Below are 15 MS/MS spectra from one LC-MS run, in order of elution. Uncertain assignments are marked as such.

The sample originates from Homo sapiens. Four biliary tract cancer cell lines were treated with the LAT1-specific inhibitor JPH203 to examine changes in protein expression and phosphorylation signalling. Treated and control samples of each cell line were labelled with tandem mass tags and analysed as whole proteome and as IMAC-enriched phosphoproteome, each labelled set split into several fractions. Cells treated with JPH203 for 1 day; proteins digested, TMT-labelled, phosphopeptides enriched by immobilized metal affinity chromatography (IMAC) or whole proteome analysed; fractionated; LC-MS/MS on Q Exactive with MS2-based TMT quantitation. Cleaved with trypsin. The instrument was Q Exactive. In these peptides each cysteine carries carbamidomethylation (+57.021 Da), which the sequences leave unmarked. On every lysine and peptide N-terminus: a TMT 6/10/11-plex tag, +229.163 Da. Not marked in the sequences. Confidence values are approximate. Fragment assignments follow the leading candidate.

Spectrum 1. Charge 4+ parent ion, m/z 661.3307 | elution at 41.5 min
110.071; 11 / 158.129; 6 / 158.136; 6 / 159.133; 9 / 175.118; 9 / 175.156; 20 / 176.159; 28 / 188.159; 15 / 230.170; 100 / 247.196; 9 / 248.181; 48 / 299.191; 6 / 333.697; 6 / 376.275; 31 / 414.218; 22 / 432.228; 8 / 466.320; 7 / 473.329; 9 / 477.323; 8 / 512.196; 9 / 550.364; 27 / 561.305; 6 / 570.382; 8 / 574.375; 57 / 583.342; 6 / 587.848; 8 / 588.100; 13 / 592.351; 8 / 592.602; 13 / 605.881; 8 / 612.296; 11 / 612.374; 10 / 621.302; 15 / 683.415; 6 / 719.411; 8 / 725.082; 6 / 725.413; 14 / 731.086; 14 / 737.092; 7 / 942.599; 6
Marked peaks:
376.28 y1
477.32 y2
574.38 y3
466.32 y4++
550.36 y6++
512.20 b2
605.88 y7-NH3++
414.22 b2-H3PO4
230.17 cleaved tag
Possible sequences:
1) S[+79.9663]DRRS[+79.9663]VAS[+79.9663]SQPAKPTK (prob. 30%)
2) S[+79.9663]DRRSVAS[+79.9663]S[+79.9663]QPAKPTK (prob. 25%)
3) S[+79.9663]DRRS[+79.9663]VASS[+79.9663]QPAKPTK (prob. 25%)
4) SDRRS[+79.9663]VAS[+79.9663]S[+79.9663]QPAKPTK (prob. 5%)
Localization is not certain.

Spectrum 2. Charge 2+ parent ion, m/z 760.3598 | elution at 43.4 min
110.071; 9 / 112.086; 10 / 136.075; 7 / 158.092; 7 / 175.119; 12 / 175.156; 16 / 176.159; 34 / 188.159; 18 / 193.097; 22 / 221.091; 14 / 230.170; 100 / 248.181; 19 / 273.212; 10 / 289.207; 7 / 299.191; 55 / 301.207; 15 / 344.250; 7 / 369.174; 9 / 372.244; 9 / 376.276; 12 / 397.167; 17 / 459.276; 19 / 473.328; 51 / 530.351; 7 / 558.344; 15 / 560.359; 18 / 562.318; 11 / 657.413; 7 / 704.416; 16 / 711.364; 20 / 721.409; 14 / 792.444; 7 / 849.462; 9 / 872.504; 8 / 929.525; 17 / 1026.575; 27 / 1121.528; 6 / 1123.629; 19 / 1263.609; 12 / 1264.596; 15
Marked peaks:
175.12 y1
301.21 b1
372.24 b2
459.28 b3
558.34 b4
721.41 b5
792.44 b6
849.46 b7
158.09 y1-NH3
1121.53 y13-H3PO4
273.21 a1
344.25 a2
530.35 a4
711.36 p-H3PO4++
112.09 immonium R-NH3
136.08 immonium Y
230.17 cleaved tag
Possible sequences:
1) AASVYAGAGGS[+79.9663]GSR (prob. 50%)
2) AASVYAGAGGSGS[+79.9663]R (prob. 45%)
Localization is not certain.

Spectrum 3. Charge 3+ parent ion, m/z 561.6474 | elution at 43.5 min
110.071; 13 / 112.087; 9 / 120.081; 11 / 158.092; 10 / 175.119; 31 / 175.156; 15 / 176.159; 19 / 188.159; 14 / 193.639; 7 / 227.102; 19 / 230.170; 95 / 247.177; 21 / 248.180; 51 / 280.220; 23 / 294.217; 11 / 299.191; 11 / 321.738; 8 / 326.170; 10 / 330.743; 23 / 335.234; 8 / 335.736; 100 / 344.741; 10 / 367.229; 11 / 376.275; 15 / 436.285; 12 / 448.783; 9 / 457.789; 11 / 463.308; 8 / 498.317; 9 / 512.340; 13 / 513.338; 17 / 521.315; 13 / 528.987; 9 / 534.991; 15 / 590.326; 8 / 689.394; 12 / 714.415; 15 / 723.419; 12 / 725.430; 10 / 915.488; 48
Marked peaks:
175.12 y1
590.33 y5
689.39 y6
915.49 y8
294.22 b1++
158.09 y1-NH3
335.74 b2-H3PO4++
448.78 b4-H3PO4++
498.32 b5-H3PO4++
528.99 p-H3PO4+++
326.17 int(PEV)
112.09 immonium R-NH3
230.17 cleaved tag
Possible sequences:
1) KT[+79.9663]PEVVQSTR (prob. 99%)

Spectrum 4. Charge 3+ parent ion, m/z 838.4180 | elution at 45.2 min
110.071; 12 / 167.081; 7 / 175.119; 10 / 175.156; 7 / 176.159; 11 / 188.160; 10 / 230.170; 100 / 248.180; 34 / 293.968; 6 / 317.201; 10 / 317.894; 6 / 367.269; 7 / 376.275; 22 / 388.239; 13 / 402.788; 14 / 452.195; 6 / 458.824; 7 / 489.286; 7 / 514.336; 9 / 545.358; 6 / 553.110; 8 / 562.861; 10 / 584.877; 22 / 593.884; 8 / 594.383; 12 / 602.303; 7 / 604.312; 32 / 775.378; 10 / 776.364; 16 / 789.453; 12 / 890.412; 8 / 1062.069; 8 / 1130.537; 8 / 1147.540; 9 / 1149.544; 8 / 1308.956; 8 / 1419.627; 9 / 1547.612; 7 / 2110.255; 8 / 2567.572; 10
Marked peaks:
376.28 y1
367.27 y2++
402.79 y3++
317.20 b1
388.24 b2
489.29 b3
604.31 b4
775.38 b6
584.88 y7-H3PO4++
1147.54 b10-H3PO4
230.17 cleaved tag
Possible sequences:
1) SATDGNTSTT[+79.9663]PPTS[+79.9663]AKK as its M+2 isotope (prob. 30%)
2) SATDGNTSTT[+79.9663]PPT[+79.9663]SAKK as its M+2 isotope (prob. 15%)
3) SATDGNTS[+79.9663]TTPPTS[+79.9663]AKK as its M+2 isotope (prob. 10%)
4) SATDGNT[+79.9663]STTPPTS[+79.9663]AKK as its M+2 isotope (prob. 5%)
Localization is not certain.

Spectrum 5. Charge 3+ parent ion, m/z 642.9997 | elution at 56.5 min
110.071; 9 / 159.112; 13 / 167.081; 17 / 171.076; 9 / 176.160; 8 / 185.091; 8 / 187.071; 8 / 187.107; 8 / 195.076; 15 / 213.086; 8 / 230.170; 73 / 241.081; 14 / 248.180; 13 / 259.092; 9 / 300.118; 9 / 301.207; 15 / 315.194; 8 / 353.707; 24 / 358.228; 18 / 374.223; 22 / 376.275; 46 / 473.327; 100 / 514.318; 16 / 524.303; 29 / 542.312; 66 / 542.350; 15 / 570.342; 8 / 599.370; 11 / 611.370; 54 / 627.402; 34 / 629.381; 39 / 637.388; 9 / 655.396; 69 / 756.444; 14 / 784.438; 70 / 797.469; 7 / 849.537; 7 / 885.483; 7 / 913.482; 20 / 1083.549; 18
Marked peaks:
376.28 y1
473.33 y2
301.21 b1
358.23 b2
542.31 b4
655.40 b5
784.44 b6
913.48 b7
542.35 y3-H3PO4
629.38 y4-H3PO4
315.19 y4-H3PO4++
524.30 b4-H2O
637.39 b5-H2O
1083.55 b9-H2O
514.32 a4
627.40 a5
756.44 a6
885.48 a7
159.11 int(SV-CO)
167.08 int(PS-H2O)
185.09 int(PS)
187.11 int(SV)
241.08 int(EE-H2O)
259.09 int(EE)
230.17 cleaved tag
Possible sequences:
1) AGPSLEETSVSS[+79.9663]PK (prob. 95%)

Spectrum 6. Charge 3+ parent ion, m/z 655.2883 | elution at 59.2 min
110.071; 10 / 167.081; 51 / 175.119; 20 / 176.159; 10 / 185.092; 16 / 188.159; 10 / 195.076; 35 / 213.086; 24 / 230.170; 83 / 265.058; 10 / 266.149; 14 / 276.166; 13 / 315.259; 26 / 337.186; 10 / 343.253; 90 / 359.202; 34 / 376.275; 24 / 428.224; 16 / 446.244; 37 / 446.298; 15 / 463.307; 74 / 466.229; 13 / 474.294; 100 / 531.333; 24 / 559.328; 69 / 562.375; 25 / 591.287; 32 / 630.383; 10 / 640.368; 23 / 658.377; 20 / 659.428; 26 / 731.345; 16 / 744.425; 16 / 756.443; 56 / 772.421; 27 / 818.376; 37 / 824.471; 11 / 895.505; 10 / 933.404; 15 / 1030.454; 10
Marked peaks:
175.12 y1
359.20 y3
343.25 b1
474.29 b2
658.38 b4
772.42 b5
428.22 y4-H3PO4
591.29 y5-H3PO4
640.37 b4-H2O
315.26 a1
446.30 a2
630.38 a4
744.43 a5
230.17 cleaved tag
Possible sequences:
1) LMPSNPDSGM[+15.9949]YS[+79.9663]PSR (prob. 90%)
2) LMPSNPDS[+79.9663]GM[+15.9949]YSPSR (prob. 5%)
Localization is not certain.

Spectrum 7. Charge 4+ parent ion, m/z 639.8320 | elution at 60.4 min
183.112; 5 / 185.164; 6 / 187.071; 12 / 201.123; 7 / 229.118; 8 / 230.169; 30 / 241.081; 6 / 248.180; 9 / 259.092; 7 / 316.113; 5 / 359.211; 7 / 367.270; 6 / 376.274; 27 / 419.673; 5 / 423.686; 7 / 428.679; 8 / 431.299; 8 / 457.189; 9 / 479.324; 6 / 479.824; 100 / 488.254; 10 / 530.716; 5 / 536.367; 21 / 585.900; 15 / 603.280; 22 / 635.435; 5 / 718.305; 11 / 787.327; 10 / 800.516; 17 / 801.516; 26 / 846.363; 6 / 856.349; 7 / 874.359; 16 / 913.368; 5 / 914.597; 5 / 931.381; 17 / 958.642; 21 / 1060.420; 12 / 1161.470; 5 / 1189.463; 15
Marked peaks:
376.27 y1
367.27 y2++
431.30 y3++
958.64 y4
479.82 y4++
536.37 y5++
585.90 y6++
635.44 y7++
359.21 b1
488.25 b2
603.28 b3
718.31 b4
787.33 b5-H3PO4
874.36 b6-H3PO4
931.38 b7-H3PO4
1060.42 b8-H3PO4
1189.46 b9-H3PO4
187.07 int(GE)
201.12 int(EV-CO)
229.12 int(EV)
241.08 int(EE-H2O)
259.09 int(EE)
316.11 int(GEE)
230.17 cleaved tag
Possible sequences:
1) EEDDS[+79.9663]SGEEVVIPQKK (prob. 65%)
2) EEDDSS[+79.9663]GEEVVIPQKK (prob. 30%)
Localization is not certain.

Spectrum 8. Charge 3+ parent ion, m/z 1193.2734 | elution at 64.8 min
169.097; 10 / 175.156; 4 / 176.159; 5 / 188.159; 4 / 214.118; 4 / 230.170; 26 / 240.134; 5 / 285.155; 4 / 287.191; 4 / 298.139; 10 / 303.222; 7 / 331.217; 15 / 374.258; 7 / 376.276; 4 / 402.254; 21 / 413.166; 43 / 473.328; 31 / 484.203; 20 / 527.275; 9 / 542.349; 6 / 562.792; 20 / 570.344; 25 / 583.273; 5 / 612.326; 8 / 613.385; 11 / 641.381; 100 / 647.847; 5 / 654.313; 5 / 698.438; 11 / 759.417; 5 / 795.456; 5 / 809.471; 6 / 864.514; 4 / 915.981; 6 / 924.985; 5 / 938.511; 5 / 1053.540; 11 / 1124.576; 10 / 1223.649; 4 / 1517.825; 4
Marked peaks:
376.28 y1
473.33 y2
698.44 y4
331.22 b1
402.25 b2
570.34 b4
641.38 b5
809.47 b7
938.51 b8
1053.54 b9
1124.58 b10
1223.65 b11
864.51 y6-H3PO4
1517.83 y12-H3PO4
759.42 y12-H3PO4++
915.98 y15-H3PO4++
303.22 a1
374.26 a2
542.35 a4
613.39 a5
169.10 int(AP)
214.12 int(AAA)
240.13 int(APA)
285.16 int(AAAA)
298.14 int(PAE)
413.17 int(PAED)
484.20 int(PAEDA)
583.27 int(PAEDAV)
230.17 cleaved tag
Possible sequences:
1) TAPAAPAEDAVAAAAAAPSEPSEPSRPS[+79.9663]PQPK (prob. 75%)
2) TAPAAPAEDAVAAAAAAPSEPSEPS[+79.9663]RPSPQPK (prob. 10%)
3) TAPAAPAEDAVAAAAAAPSEPS[+79.9663]EPSRPSPQPK (prob. 5%)
Localization is not certain.

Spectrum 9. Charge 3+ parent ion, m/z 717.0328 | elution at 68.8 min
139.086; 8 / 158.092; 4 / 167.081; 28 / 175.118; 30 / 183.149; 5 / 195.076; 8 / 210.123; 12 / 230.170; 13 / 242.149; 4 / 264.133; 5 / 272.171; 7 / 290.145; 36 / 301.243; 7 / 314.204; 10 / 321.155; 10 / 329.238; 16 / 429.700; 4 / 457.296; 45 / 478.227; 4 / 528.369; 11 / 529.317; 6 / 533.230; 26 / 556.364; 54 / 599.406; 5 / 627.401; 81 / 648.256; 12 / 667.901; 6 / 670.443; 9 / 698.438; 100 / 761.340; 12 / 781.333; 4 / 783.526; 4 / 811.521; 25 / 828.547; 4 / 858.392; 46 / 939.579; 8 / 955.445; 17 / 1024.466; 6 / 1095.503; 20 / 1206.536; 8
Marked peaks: -
Possible sequences: not identified

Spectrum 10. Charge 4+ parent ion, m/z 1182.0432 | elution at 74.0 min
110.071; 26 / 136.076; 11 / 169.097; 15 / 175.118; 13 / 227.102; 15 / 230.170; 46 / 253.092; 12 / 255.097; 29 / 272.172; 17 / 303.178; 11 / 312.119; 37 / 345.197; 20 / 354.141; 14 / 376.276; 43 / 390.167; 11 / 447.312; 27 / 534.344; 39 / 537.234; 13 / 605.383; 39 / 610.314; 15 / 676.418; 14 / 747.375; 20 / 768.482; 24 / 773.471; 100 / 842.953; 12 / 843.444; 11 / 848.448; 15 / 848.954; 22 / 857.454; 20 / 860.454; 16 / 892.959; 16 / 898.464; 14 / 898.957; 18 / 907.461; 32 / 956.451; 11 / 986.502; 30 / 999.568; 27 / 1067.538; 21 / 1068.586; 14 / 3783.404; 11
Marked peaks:
376.28 y1
447.31 y2
534.34 y3
605.38 y4
676.42 y5
773.47 y6
999.57 y8
345.20 b1
610.31 b3
747.38 b4
860.45 b5
1068.59 y9-H3PO4
986.50 b7-H3PO4
169.10 int(PA)
227.10 int(PE)
253.09 int(HD)
354.14 int(THD)
390.17 int(PYE)
537.23 int(PYEF)
110.07 immonium H
136.08 immonium Y
230.17 cleaved tag
Possible sequences:
1) DQHHLGS[+79.9663]PS[+79.9663]RLSVGEQPDVTHDPYEFLQS[+79.9663]PEPAASAK (prob. 30%)
2) DQHHLGS[+79.9663]PSRLS[+79.9663]VGEQPDVTHDPYEFLQS[+79.9663]PEPAASAK (prob. 25%)
3) DQHHLGS[+79.9663]PSRLSVGEQPDVT[+79.9663]HDPYEFLQS[+79.9663]PEPAASAK (prob. 15%)
4) DQHHLGS[+79.9663]PSRLSVGEQPDVTHDPY[+79.9663]EFLQS[+79.9663]PEPAASAK (prob. 10%)
Localization is not certain.

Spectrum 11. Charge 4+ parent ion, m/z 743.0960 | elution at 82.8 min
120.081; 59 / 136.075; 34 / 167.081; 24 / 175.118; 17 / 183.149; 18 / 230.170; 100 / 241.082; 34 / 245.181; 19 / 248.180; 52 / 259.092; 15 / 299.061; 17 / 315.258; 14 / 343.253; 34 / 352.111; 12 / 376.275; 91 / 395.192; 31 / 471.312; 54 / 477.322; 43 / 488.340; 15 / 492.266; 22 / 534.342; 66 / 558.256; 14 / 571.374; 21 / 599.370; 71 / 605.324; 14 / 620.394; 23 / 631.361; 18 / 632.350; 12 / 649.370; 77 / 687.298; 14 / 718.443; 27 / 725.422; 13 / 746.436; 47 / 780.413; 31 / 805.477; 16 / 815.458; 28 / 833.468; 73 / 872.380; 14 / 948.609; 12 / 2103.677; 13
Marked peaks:
376.28 y1
477.32 y2
534.34 y3
649.37 y4
780.41 y5
343.25 b1
471.31 b2
599.37 b3
746.44 b4
833.47 b5
631.36 y4-H2O
632.35 y4-NH3
815.46 b5-H2O
315.26 a1
571.37 a3
718.44 a4
805.48 a5
241.08 int(EE-H2O)
259.09 int(EE)
120.08 immonium F
136.08 immonium Y
230.17 cleaved tag
Possible sequences:
1) LQQFSPLS[+79.9663]DYEGQEEEMN[+0.9840]GTK (prob. 90%)

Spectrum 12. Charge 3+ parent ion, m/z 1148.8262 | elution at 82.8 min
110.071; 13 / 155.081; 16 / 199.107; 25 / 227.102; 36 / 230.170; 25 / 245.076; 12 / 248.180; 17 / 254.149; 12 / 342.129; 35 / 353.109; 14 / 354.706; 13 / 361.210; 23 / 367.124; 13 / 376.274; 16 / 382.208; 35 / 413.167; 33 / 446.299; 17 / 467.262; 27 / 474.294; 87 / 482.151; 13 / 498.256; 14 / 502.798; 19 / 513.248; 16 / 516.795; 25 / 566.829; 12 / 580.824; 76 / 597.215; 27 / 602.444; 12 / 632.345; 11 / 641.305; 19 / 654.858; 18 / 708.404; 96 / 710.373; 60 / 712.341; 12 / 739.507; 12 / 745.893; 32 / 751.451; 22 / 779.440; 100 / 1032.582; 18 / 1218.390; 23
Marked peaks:
361.21 b1
474.29 b2
708.40 b4
354.71 b4++
779.44 b5
467.26 b7++
1032.58 b8
516.80 b8++
580.82 b9++
710.37 b11++
745.89 b12++
1218.39 y11-H3PO4
446.30 a2
751.45 a5
155.08 int(PG)
199.11 int(PE-CO)
227.10 int(PE)
245.08 int(ED)
254.15 int(PGV)
342.13 int(PED)
382.21 int(PGVQ)
413.17 int(PEDA)
513.25 int(PGVQM)
641.31 int(PGVQMQ)
110.07 immonium H
230.17 cleaved tag
Possible sequences:
1) MLPHAPGVQMQAIPEDAIPEES[+79.9663]GDEDEDD (prob. 90%)

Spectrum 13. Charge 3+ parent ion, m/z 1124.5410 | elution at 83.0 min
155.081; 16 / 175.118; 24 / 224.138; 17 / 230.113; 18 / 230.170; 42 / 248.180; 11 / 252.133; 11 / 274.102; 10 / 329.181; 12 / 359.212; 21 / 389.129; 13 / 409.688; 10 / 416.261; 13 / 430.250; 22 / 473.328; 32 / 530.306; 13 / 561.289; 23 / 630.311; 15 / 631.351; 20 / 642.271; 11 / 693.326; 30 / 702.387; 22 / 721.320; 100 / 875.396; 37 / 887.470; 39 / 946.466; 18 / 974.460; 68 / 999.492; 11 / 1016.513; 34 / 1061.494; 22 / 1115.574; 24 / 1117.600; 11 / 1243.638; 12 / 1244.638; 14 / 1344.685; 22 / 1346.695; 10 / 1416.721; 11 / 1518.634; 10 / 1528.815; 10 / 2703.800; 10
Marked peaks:
175.12 y1
416.26 y3
530.31 y4
631.35 y5
702.39 y6
887.47 y8
1016.51 y9
1115.57 y10
1243.64 y11
1344.69 y12
1528.82 y14
359.21 b1
430.25 b2
561.29 b3
721.32 b4
875.40 b6
974.46 b7
1061.49 b8
999.49 y9-NH3
1518.63 b13-H3PO4
693.33 a4
946.47 a7
155.08 int(PG)
230.11 int(TQ)
274.10 int(SGE)
329.18 int(TQV)
389.13 int(MCP)
230.17 cleaved tag
1244.64 y11 M+1
Possible sequences:
1) EAMCPGVSGEDS[+79.9663]SLLLATQVEGQATNLQR as its M+1 isotope (prob. 50%)
2) EAMCPGVSGEDSS[+79.9663]LLLATQVEGQATNLQR as its M+1 isotope (prob. 45%)
Localization is not certain.

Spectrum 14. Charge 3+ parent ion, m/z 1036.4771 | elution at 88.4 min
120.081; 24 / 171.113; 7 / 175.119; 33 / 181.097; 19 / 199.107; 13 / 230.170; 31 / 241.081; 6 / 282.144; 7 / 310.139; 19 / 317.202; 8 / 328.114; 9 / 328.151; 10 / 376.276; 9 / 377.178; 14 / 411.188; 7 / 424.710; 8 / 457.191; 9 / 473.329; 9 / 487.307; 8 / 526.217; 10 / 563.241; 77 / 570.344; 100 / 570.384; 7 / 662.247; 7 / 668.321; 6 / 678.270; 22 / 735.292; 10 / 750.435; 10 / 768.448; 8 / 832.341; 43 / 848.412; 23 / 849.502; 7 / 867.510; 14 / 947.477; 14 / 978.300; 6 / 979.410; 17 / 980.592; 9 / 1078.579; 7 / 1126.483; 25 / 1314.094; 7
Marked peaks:
175.12 y1
377.18 y3
563.24 y5
678.27 y6
735.29 y7
832.34 y8
979.41 y9
1126.48 y10
317.20 b1
487.31 b3
668.32 b4
1078.58 b8
570.34 b4-H3PO4
768.45 b6-H3PO4
848.41 b6-H2O
867.51 b7-H3PO4
947.48 b7-H2O
980.59 b8-H3PO4
171.11 int(LG)
181.10 int(PT-H2O)
199.11 int(PT)
310.14 int(PTE-H2O)
328.15 int(PTE)
457.19 int(PTEE)
120.08 immonium F
230.17 cleaved tag
Possible sequences:
1) SLGT[+79.9663]PTVICTPTEESVFFPGN[+0.9840]GESDR (prob. 90%)

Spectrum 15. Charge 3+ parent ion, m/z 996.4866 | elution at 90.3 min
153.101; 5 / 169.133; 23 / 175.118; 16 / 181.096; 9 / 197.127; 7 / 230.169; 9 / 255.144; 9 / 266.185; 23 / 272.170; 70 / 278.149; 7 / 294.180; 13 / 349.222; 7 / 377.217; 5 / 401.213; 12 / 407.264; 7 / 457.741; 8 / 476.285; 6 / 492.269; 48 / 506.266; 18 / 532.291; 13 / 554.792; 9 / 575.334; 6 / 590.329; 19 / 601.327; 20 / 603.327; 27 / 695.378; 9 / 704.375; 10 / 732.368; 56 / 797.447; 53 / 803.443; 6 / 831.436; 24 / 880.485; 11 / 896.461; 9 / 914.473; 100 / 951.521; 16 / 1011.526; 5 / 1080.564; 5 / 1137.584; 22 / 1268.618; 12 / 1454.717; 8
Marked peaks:
175.12 y1
272.17 y2
401.21 y3
601.33 y5
797.45 y7
532.29 b3
603.33 b4
732.37 b5
831.44 b6
255.14 y2-NH3
880.49 y8-H3PO4
951.52 y9-H3PO4
1080.56 y10-H3PO4
1137.58 y11-H3PO4
914.47 b7-H3PO4
1011.53 b8-H3PO4
575.33 a4
704.38 a5
803.44 a6
169.13 int(PV-CO)
197.13 int(PV)
294.18 int(PPV)
407.26 int(PPVL)
230.17 cleaved tag
Possible sequences:
1) TNSAEVT[+79.9663]PPVLSVM[+15.9949]GEAT[+79.9663]PVSIEPR as its M+1 isotope (prob. 99%)